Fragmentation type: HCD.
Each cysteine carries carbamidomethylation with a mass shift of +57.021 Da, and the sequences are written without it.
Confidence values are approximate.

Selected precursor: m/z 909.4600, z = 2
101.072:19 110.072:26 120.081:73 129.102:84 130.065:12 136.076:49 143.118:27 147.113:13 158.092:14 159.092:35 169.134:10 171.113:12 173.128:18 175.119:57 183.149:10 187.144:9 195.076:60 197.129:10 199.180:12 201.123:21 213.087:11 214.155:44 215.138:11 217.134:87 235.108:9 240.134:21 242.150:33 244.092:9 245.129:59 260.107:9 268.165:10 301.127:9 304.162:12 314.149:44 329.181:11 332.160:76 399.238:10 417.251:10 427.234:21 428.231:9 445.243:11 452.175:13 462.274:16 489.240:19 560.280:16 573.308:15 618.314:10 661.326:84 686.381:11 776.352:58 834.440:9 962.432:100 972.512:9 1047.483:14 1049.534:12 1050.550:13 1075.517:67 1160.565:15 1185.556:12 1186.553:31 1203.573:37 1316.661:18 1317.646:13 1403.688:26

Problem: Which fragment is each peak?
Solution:
175.119  y1 +R
304.162  y2 +E
489.240  y4 +GQ
560.280  y5 +A
661.326  y6 +T
776.352  y7 +D
962.432  y8 +W
1075.517  y9 +L
1203.573  y10 +Q
1316.661  y11 +L
1403.688  y12 +S
171.113  b2 +GI
268.165  b3 +P
158.092  y1-NH3
1185.556  y10-H2O
1186.553  y10-NH3
143.118  a2
173.128  internal-SL-CO
201.123  internal-SL
214.155  internal-LQ-CO
217.134  internal-PF-CO
235.108  internal-FS
242.150  internal-LQ
245.129  internal-PF
314.149  internal-PFS-H2O
329.181  internal-SLQ
332.160  internal-PFS
428.231  internal-QLW
445.243  internal-IPFS
101.072  immonium Q
120.081  immonium F
159.092  immonium W

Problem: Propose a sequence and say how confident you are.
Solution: {"GIPFSLQLWDTAGQER": "99%"}

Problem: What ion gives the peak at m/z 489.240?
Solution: It is y4 at m/z 489.240: the last 4 residues (GQER), charge 1+.

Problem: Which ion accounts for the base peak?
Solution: The peak at m/z 962.432 is the ion y8, which here means the last 8 residues (WDTAGQER), charge 1+.

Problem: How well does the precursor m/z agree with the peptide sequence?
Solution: The theoretical value, m/z 909.4627, yields a relative error of -2.9 ppm.